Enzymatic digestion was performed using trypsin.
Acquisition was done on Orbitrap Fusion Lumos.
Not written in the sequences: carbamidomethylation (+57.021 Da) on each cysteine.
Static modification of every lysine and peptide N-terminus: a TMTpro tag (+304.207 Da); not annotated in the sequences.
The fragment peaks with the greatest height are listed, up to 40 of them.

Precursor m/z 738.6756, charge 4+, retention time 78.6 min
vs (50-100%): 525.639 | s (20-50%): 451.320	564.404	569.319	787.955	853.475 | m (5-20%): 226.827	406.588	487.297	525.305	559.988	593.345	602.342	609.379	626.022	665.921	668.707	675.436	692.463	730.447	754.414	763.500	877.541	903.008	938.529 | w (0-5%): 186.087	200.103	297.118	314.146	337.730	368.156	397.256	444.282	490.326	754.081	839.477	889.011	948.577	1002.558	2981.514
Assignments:
int AN 186.09
int AQ 200.10
int QAN 314.15
int ETH 368.16
b5^3 406.59
b6^3 444.28
y1 451.32
b7^3 487.30
b3^2 490.33
b8^3 525.64
y2 564.40
b9^3 569.32
b10^3 602.34
b5^2 609.38
b11^3 626.02
b6^2 665.92
b12^3 668.71
y3-NH3 675.44
y3 692.46
b7^2 730.45
b15^3 754.08
b15^3 13C 754.41
y4 763.50
b8^2 787.96
b9^2 853.48
y5 877.54
b10^2 903.01
b11^2 938.53
y6 948.58
b12^2 1002.56
Candidate peptides:
1. KIETHLEDMVAQANAQLK 0.99
Mods: only the fixed ones; Elemental formula: C111[13C]21H222N28[15N]6O38S; Intensity explained: 90%; Backbone bonds with an ion: 14 of 17; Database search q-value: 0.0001; Precursor neutral mass: 2950.673 Da